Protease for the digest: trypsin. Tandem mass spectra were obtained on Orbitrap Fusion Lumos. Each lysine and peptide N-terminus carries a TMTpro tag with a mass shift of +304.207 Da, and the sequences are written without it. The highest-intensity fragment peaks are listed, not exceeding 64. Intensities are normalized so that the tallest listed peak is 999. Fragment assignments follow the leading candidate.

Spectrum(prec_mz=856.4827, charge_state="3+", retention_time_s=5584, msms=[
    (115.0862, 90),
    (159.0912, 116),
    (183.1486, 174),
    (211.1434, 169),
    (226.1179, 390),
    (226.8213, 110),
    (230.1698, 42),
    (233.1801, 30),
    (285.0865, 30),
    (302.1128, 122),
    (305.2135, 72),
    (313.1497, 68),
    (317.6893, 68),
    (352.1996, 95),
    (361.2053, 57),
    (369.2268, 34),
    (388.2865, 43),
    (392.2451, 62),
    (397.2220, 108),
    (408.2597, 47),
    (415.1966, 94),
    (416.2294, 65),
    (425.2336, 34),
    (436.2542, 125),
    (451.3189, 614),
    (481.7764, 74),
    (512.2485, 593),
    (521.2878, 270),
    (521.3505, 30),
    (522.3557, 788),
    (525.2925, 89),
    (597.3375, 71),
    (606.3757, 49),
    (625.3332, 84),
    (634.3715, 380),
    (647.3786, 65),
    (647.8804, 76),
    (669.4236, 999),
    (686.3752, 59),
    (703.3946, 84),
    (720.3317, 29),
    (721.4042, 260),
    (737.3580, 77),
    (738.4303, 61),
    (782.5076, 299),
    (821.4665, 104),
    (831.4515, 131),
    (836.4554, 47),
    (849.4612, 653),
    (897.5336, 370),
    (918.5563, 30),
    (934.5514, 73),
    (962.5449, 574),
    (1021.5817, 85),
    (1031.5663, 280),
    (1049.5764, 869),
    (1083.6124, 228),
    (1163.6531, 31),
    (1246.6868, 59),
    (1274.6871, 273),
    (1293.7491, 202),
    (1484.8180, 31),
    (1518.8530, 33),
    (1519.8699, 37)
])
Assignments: 669.4236: y3, 1049.5764: b7, 522.3557: y2, 849.4612: b5, 451.3189: y1, 512.2485: internal PLWD, 962.5449: b6, 226.1179: internal PQ, 634.3715: b3, 897.5336: y5, 782.5076: y4, 1031.5663: b7-H2O, 1274.6871: b9, 521.2878: b2, 721.4042: b4, 1083.6124: y6, 1293.7491: y8, 183.1486: internal PL-CO, 211.1434: internal PL, 831.4515: b5-H2O, 436.2542: internal PQPL, 302.1128: internal WD, 159.0912: Imm-W, 397.2220: internal PLW, 821.4665: a5, 415.1966: internal LWD, 1021.5817: a7, 625.3332: internal PLWDI, 703.3946: b4-H2O, 737.3580: internal PQPLWD, 647.8804: y8(2+) iso1, 934.5514: a6, 305.2135: intact tag, 313.1497: internal SPQ, 647.3786: y8(2+), 392.2451: b1, 1246.6868: a9, 606.3757: a3, 1518.8530: y10, 1484.8180: b11
What it could be: {"SELSQLSPQPLWDIFAK": "99%"}
Modified residues: only the fixed ones
Formula: C107[13C]14H189N23[15N]4O33
Explained intensity: 89%
Neutral mass: 2566.426 Da